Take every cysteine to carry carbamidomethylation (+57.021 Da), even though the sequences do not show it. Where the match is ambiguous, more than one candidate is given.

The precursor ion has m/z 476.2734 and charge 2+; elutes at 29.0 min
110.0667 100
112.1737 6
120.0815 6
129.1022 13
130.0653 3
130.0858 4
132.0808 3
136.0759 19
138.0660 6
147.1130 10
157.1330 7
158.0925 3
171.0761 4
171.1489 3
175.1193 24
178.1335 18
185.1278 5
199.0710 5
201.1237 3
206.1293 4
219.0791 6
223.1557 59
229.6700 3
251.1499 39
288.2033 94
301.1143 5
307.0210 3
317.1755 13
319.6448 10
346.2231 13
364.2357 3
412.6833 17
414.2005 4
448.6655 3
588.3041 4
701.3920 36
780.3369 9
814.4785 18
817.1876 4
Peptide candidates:
1. HIIEINGR	secure, 98%
Modifications: none | Precursor error: +2.6 ppm | Cleavages seen: 4 of 7
Interpreted peaks:
  158.0925 y1-NH3
  175.1193 y1
  223.1557 a2
  251.1499 b2
  346.2231 b3-H2O
  364.2357 b3
  414.2005 int(EING)
  588.3041 y5
  701.3920 y6
  814.4785 y7

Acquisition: Recorded for this sample: organism: Treponema pedis; material: cell pellet. Digestion: trypsin. Instrument = Q Exactive.